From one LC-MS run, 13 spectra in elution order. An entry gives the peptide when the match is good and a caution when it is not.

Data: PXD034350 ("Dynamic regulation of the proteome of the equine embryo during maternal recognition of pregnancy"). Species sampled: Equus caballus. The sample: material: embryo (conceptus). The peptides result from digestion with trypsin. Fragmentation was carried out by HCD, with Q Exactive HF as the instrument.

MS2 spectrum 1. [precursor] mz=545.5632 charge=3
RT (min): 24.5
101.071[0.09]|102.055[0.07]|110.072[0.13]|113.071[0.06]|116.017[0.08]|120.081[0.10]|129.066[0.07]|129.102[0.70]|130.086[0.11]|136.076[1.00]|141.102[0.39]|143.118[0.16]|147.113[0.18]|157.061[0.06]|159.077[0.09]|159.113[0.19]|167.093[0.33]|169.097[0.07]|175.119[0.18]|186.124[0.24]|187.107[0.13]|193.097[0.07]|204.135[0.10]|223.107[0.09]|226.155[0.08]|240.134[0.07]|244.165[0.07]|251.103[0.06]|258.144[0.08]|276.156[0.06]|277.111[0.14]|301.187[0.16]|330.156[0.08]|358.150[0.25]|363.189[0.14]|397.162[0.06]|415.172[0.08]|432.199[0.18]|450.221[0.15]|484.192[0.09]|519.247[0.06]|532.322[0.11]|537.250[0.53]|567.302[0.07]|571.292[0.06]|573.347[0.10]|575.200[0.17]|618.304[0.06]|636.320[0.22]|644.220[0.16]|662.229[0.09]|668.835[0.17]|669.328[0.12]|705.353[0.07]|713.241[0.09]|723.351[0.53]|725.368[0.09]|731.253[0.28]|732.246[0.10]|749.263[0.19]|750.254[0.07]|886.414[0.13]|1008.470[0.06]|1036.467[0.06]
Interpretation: H(+57.02)YGC(+57.02)SSYSVSSSEK
P(correct): 40%
Alternatives: (+57.02)-HYGC(+57.02)SSYSVSSSEK (30%)
Localization is not certain.
Fragment ions, assuming the first: y1 at 147.113, y2 at 276.156, y3 at 363.189, y4 at 450.221, y5 at 537.250, y6 at 636.320, y7 at 723.351, y8 at 886.414, b2 at 358.150, b3 at 415.172, b4 at 575.200, b5 at 662.229, b6 at 749.263, y1-H2O at 129.102, y1-NH3 at 130.086, y2-H2O at 258.144, y6-H2O at 618.304, b3-H2O at 397.162, b5-H2O at 644.220, b6-H2O at 731.253, a1 at 167.093, a2 at 330.156, internal-SV-CO at 159.113, internal-SV-H2O at 169.097, internal-SV at 187.107, internal-SY-CO at 223.107, internal-SY at 251.103, imm(E) at 102.055, imm(H) at 110.072, imm(Y) at 136.076

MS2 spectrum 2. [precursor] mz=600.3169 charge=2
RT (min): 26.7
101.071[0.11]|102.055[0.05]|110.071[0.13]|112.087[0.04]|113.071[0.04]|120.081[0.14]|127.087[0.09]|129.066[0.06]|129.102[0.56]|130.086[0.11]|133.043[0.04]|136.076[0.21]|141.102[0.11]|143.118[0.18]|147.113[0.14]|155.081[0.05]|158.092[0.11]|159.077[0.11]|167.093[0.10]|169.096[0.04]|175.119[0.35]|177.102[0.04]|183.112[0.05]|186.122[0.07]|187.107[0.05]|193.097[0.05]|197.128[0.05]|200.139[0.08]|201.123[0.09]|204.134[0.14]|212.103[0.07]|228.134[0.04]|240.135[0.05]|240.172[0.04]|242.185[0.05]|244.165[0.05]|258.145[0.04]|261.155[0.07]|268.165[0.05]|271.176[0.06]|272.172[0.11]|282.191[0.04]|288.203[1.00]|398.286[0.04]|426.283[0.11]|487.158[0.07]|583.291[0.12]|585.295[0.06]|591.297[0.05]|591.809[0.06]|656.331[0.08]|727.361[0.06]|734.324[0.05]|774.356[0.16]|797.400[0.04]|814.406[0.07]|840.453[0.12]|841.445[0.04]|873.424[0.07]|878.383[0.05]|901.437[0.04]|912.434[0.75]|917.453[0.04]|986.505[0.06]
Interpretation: (+57.02)-RLVPNC(+57.02)DIR
P(correct): 80%
Alternatives: nothing close
Fragment ions: y1 at 175.119, y2 at 288.203, y6 at 774.356, y7 at 873.424, y8 at 986.505, b3 at 426.283, b6 at 797.400, b7 at 912.434, y1-NH3 at 158.092, y2-NH3 at 271.176, a3 at 398.286, p-NH3 2+ at 591.809, internal-PNC(+57.02)D at 487.158, imm(R-NH3) at 112.087, imm(C(cam)) at 133.043

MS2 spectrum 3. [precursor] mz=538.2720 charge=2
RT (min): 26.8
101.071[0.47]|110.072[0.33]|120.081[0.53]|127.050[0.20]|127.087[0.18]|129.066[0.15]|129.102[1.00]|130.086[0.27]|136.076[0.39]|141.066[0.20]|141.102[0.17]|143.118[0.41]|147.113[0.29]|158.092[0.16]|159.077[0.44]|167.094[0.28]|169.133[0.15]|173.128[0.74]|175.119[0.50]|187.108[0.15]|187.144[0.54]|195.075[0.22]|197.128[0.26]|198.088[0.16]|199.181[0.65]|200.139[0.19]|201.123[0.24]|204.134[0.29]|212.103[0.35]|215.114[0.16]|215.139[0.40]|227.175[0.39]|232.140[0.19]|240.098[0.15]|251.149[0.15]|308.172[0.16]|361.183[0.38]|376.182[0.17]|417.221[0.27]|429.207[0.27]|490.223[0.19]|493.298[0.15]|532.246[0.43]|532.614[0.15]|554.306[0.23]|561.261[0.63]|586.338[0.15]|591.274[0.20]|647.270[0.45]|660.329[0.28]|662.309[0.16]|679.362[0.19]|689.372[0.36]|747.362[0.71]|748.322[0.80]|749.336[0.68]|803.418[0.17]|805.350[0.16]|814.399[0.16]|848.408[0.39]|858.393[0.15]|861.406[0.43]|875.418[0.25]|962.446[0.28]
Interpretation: SLQSVAEE(+57.02)R
P(correct): 65%
Alternatives: SLQSVAE(+57.02)ER (5%)
Localization is not certain.
Fragment ions, assuming the first: y1 at 175.119, y2 at 361.183, y3 at 490.223, y4 at 561.261, y5 at 660.329, y6 at 747.362, y7 at 875.418, b2 at 201.123, y1-NH3 at 158.092, y7-NH3 at 858.393, y7-H2O 2+ at 429.207, a2 at 173.128, imm(Q) at 101.071

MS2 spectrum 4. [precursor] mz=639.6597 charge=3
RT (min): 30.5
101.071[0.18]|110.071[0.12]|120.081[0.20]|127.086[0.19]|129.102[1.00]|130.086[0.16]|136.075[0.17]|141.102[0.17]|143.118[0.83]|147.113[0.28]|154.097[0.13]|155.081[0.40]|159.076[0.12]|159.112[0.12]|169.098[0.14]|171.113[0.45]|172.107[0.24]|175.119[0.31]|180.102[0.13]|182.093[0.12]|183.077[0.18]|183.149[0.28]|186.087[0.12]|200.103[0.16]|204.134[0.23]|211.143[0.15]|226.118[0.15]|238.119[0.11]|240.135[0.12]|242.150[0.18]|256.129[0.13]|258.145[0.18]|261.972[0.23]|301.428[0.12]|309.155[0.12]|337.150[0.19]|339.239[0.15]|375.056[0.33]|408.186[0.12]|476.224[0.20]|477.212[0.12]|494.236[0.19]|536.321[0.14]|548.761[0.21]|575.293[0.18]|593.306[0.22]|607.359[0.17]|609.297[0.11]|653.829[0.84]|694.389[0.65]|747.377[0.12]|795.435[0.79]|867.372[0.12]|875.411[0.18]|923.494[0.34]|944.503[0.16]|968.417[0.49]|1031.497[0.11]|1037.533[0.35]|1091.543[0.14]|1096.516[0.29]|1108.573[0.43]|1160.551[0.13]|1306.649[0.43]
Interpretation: QAGPASVPLKTEEE(+57.02)FEK
P(correct): 30%
Alternatives: nothing close
Fragment ions: y1 at 147.113, y6 at 867.372, y7 at 968.417, y8 at 1096.516, y8 2+ at 548.761, y10 at 1306.649, y10 2+ at 653.829, b2 at 200.103, y1-H2O at 129.102, y1-NH3 at 130.086, y2-H2O at 258.145, b2-H2O at 182.093, b2-NH3 at 183.077, b4-NH3 at 337.150, b5-NH3 at 408.186, b6-H2O at 494.236, b7-H2O at 593.306, a1 at 101.071, a2 at 172.107, internal-AGP at 226.118, internal-PAS-H2O at 238.119, internal-PAS at 256.129, internal-PLK at 339.239, imm(F) at 120.081

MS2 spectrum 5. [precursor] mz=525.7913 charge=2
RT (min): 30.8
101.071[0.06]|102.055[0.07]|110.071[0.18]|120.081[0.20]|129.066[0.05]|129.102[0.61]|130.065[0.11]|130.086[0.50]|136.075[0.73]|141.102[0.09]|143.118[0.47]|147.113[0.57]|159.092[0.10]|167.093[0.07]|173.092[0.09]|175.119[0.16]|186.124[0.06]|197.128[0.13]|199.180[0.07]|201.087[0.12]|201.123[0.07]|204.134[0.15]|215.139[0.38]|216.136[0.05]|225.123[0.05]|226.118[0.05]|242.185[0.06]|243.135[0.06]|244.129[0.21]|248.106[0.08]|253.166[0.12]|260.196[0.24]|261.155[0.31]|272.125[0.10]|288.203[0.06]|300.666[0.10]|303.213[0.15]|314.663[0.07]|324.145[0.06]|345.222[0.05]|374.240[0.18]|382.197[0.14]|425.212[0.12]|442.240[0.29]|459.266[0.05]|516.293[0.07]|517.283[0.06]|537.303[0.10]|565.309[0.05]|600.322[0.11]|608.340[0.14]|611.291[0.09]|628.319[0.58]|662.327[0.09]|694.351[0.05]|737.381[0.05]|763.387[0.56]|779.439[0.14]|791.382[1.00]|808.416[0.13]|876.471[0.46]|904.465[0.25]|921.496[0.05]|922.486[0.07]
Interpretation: IRD(+57.02)WYLK
P(correct): 50%
Alternatives: (+57.02)-IRDWYLK (5%)
Localization is not certain.
Fragment ions, assuming the first: y1 at 147.113, y2 at 260.196, b3 at 442.240, b4 at 628.319, b4 2+ at 314.663, b5 at 791.382, b6 at 904.465, y1-H2O at 129.102, y1-NH3 at 130.086, y2-H2O at 242.185, b2-NH3 at 253.166, b3-NH3 at 425.212, b4-NH3 at 611.291, a4 at 600.322, a5 at 763.387, a6 at 876.471, imm(Y) at 136.075, imm(W) at 159.092

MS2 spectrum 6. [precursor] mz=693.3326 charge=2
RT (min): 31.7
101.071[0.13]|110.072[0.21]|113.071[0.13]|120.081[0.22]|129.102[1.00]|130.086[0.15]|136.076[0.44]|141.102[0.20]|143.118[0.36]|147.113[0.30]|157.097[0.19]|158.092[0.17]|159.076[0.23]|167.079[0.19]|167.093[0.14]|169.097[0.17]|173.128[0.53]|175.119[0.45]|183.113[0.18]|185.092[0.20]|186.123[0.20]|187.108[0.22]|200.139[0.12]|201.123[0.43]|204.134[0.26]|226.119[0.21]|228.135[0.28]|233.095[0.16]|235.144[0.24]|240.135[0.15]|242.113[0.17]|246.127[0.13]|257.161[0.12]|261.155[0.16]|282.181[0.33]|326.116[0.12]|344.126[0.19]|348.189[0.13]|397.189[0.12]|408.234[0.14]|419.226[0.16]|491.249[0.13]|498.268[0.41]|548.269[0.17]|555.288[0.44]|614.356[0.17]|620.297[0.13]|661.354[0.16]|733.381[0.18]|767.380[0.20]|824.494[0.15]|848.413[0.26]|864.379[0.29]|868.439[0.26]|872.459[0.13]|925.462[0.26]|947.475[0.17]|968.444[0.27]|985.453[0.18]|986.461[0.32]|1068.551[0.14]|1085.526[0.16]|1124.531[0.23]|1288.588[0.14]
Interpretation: not identified

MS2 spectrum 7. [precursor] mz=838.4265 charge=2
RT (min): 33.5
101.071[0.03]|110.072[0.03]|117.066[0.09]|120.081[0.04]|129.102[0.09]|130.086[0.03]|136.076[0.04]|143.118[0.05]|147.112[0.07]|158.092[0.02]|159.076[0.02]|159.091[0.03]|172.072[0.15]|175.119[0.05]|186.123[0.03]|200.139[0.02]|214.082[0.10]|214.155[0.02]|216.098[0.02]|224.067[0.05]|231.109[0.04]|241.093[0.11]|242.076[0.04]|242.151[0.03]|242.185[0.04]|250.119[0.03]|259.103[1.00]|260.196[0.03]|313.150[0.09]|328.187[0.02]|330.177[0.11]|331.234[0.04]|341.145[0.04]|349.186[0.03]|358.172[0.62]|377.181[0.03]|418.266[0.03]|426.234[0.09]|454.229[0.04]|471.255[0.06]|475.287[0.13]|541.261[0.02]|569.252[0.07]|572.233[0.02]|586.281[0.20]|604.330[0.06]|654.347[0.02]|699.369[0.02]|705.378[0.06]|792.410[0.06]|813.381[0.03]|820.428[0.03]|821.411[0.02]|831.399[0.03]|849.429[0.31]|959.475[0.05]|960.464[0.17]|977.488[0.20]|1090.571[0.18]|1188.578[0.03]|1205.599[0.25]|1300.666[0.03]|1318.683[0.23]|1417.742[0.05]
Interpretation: (+57.02)-SNVLDIQGSTEGSAIK
P(correct): 55%
Alternatives: nothing close
Fragment ions: y1 at 147.112, y2 at 260.196, y3 at 331.234, y4 at 418.266, y5 at 475.287, y6 at 604.330, y7 at 705.378, y8 at 792.410, y9 at 849.429, y10 at 977.488, y11 at 1090.571, y12 at 1205.599, y13 at 1318.683, y14 at 1417.742, b2 at 259.103, b3 at 358.172, b4 at 471.255, b5 at 586.281, b6 at 699.369, y1-H2O at 129.102, y1-NH3 at 130.086, y2-H2O at 242.185, y10-H2O at 959.475, y10-NH3 at 960.464, y12-NH3 at 1188.578, y13-H2O at 1300.666, b2-H2O at 241.093, b2-NH3 at 242.076, b3-NH3 at 341.145, b4-NH3 at 454.229, b5-NH3 at 569.252, a1 at 117.066, a2 at 231.109, a3 at 330.177, internal-SA at 159.076, internal-IQ-CO at 214.155, internal-GSA at 216.098, internal-IQ at 242.151, internal-VLD at 328.187, imm(Q) at 101.071

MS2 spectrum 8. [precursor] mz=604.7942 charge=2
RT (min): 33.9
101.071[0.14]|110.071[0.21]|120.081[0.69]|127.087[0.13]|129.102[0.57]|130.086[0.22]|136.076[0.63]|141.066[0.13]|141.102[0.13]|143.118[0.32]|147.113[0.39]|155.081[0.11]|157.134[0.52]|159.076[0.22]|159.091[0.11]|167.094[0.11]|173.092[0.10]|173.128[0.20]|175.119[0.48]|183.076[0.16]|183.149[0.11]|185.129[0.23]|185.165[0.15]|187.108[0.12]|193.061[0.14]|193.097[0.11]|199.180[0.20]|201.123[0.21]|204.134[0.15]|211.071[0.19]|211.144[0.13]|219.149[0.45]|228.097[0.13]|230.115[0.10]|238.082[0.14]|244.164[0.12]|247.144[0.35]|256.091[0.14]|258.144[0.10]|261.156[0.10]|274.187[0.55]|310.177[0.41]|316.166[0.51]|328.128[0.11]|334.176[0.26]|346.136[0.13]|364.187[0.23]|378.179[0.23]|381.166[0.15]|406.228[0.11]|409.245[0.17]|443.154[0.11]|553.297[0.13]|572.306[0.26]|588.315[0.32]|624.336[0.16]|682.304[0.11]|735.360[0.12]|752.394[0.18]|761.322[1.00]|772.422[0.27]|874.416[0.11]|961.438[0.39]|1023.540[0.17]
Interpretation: VFSIPC(+57.02)DDVR as its M+1 isotope
P(correct): 99%
Alternatives: nothing close
Protein's organism: Equus caballus
Fragment ions: y1 at 175.119, y2 at 274.187, y6 at 761.322, y6 2+ at 381.166, y7 at 874.416, y8 at 961.438, b2 at 247.144, b3 at 334.176, b3-H2O at 316.166, a2 at 219.149, imm(F) at 120.081

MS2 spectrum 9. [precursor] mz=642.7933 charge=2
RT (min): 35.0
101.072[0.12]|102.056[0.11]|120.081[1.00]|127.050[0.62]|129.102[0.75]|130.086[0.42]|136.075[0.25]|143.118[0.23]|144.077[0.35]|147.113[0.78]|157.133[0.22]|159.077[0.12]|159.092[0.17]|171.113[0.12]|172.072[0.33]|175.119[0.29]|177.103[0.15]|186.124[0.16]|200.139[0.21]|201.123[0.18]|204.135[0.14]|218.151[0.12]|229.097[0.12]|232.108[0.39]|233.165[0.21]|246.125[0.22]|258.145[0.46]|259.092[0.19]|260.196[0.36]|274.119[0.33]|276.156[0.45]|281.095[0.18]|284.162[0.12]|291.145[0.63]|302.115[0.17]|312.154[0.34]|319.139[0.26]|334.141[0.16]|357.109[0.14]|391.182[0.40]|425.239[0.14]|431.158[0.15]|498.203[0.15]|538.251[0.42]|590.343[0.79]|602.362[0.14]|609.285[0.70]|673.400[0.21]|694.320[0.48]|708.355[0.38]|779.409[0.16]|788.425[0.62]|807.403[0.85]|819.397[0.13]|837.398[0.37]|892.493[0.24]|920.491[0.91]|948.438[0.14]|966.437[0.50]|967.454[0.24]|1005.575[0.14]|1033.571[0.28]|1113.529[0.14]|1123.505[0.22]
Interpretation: (+57.02)-NFEEVAFDEK
P(correct): 75%
Alternatives: nothing close
Fragment ions: y1 at 147.113, y2 at 276.156, y3 at 391.182, y4 at 538.251, y5 at 609.285, y6 at 708.355, y7 at 837.398, y8 at 966.437, b1 at 172.072, b2 at 319.139, y1-H2O at 129.102, y1-NH3 at 130.086, y2-H2O at 258.145, y8-H2O at 948.438, b2-NH3 at 302.115, b3-NH3 at 431.158, a1 at 144.077, a2 at 291.145, internal-AFD at 334.141, imm(E) at 102.056, imm(F) at 120.081

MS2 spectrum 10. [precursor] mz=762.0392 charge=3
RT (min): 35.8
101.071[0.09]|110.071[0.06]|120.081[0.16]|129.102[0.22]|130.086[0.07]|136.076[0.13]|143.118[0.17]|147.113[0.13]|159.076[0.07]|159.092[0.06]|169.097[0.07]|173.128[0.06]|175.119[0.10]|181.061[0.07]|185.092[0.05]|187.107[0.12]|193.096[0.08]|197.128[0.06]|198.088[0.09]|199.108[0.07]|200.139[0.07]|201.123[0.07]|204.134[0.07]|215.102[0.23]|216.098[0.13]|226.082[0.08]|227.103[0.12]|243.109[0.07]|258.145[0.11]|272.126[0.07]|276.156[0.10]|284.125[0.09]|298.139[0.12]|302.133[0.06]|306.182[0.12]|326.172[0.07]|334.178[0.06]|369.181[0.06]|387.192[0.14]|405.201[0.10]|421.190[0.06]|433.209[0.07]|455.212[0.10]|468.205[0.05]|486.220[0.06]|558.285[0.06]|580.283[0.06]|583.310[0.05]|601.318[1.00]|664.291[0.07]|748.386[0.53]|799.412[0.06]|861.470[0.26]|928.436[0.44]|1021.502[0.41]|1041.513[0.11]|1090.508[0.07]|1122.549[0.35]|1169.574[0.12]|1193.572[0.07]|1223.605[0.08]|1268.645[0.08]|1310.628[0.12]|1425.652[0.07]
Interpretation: no confident match

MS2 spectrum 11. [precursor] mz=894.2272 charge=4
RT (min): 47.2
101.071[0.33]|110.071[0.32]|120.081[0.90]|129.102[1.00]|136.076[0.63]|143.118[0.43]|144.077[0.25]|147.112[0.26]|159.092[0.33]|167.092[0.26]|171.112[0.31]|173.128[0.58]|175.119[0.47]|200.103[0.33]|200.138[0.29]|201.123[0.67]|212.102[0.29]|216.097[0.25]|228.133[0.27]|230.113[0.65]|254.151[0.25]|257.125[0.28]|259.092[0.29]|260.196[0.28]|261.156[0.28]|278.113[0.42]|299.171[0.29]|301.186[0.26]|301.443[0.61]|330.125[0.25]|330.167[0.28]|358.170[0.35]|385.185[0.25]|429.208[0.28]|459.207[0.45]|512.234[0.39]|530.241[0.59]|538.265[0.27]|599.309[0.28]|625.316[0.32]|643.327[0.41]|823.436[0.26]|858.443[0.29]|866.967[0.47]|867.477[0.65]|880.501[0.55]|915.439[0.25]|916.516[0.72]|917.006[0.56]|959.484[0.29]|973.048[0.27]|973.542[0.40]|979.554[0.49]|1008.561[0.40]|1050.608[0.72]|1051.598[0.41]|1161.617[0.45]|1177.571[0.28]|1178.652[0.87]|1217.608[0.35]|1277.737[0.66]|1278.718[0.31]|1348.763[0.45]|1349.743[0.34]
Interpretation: SLEEALSQTAGITQQAIVAQNAAVQAVNAHANILK as its M+1 isotope
P(correct): 40%
Alternatives: SLEEALSQTAGITQ(+0.98)QAIVAQNAAVQAVNAHANILK (20%); SLEEALSQTAGITQQ(+0.98)AIVAQNAAVQAVNAHANILK (15%); SLEEALSQ(+0.98)TAGITQQAIVAQNAAVQAVNAHANILK (15%)
The extra dalton could be deamidation or an isotope peak.
Protein's organism: Equus caballus
Fragment ions, assuming the first: y1 at 147.112, y2 at 260.196, y8 at 880.501, y9 at 979.554, y10 at 1050.608, y11 at 1178.652, y12 at 1277.737, y13 at 1348.763, y17 2+ at 866.967, y18 2+ at 916.516, y19 2+ at 973.048, y20 2+ at 1008.561, b2 at 201.123, b3 at 330.167, b4 at 459.207, b5 at 530.241, b6 at 643.327, b9 at 959.484, y1-H2O at 129.102, y11-NH3 at 1161.617, y27-NH3 2+ at 1349.743, b5-H2O at 512.234, b6-H2O at 625.316, a2 at 173.128, internal-GI-CO at 143.118, internal-GI at 171.112, internal-QA at 200.103, internal-VQ-CO at 200.138, internal-QT-H2O at 212.102, internal-SQ at 216.097, internal-VQ at 228.133, internal-QT at 230.113, internal-QQ at 257.125, internal-EE at 259.092, internal-VAQ at 299.171, internal-EEA at 330.125, internal-TQQ at 358.170, internal-TQQA at 429.208, imm(Q) at 101.071, imm(H) at 110.071, y17 2+ 13C at 867.477, y19 2+ 13C at 973.542

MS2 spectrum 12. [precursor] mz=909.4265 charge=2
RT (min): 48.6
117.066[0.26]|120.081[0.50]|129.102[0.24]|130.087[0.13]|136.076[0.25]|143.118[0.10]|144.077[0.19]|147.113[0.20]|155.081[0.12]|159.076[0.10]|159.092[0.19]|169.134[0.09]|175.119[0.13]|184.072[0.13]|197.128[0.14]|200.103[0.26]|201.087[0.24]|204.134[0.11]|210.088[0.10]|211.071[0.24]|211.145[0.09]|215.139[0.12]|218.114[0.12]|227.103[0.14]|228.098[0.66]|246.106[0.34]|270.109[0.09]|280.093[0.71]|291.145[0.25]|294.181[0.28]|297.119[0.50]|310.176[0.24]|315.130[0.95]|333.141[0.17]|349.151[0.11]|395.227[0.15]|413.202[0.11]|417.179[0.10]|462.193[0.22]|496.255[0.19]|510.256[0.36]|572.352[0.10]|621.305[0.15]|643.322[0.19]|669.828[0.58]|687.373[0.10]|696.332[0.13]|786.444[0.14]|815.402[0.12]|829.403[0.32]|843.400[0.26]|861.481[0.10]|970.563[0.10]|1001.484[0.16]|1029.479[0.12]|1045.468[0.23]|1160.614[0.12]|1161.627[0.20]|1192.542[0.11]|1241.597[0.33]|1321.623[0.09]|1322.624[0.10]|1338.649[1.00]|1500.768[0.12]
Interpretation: (+57.02)-STSFPPVTDWFWYK
P(correct): 75%
Alternatives: nothing close
Fragment ions: y1 at 147.113, y2 at 310.176, y3 at 496.255, y4 at 643.322, y5 at 829.403, y7 at 1045.468, y9 at 1241.597, y9 2+ at 621.305, y10 at 1338.649, y10 2+ at 669.828, b2 at 246.106, b3 at 333.141, y1-H2O at 129.102, y1-NH3 at 130.087, y10-NH3 at 1321.623, b2-H2O at 228.098, b3-H2O at 315.130, b4-H2O at 462.193, a1 at 117.066, a2 at 218.114, internal-PV-CO at 169.134, internal-PV at 197.128, internal-PPV at 294.181, internal-PPVT at 395.227, internal-PVTD at 413.202, internal-PPVTD at 510.256, internal-PPVTDW at 696.332, imm(F) at 120.081, imm(Y) at 136.076, imm(W) at 159.092, y10-NH3 13C at 1322.624

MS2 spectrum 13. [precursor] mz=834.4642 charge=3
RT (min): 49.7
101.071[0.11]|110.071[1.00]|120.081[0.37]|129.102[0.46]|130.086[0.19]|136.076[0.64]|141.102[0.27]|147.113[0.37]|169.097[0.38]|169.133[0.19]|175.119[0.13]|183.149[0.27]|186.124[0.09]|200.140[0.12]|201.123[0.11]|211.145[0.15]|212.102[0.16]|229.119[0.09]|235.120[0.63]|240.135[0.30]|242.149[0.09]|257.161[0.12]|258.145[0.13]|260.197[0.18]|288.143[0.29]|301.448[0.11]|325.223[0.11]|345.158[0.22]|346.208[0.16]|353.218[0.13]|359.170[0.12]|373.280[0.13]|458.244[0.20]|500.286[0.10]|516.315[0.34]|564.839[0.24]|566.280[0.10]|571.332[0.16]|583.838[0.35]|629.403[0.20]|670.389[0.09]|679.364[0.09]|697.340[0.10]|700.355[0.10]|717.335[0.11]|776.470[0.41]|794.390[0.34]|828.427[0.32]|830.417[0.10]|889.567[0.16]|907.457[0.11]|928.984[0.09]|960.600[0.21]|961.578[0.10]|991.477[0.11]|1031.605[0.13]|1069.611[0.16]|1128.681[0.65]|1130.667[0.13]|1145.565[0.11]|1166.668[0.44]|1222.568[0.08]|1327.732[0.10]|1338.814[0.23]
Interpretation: (+43.01)-LMGLIEQYATPLPAAIFLGLAQK
P(correct): 75%
Alternatives: nothing close
Fragment ions: y1 at 147.113, y3 at 346.208, y5 at 516.315, y6 at 629.403, y7 at 776.470, y8 at 889.567, y9 at 960.600, y10 at 1031.605, y11 at 1128.681, y11 2+ at 564.839, y13 at 1338.814, b2 at 288.143, b3 at 345.158, b4 at 458.244, b5 at 571.332, b7 at 828.427, b8 at 991.477, y1-NH3 at 130.086, y2-H2O at 257.161, y2-NH3 at 258.145, b10-H2O at 1145.565, a1 at 129.102, internal-PA-CO at 141.102, internal-PA at 169.097, internal-PL-CO at 183.149, internal-PL at 211.145, internal-PAA at 240.135, internal-GLA at 242.149, internal-LPAA at 353.218, internal-PAAIF at 500.286, imm(Q) at 101.071, imm(F) at 120.081, imm(Y) at 136.076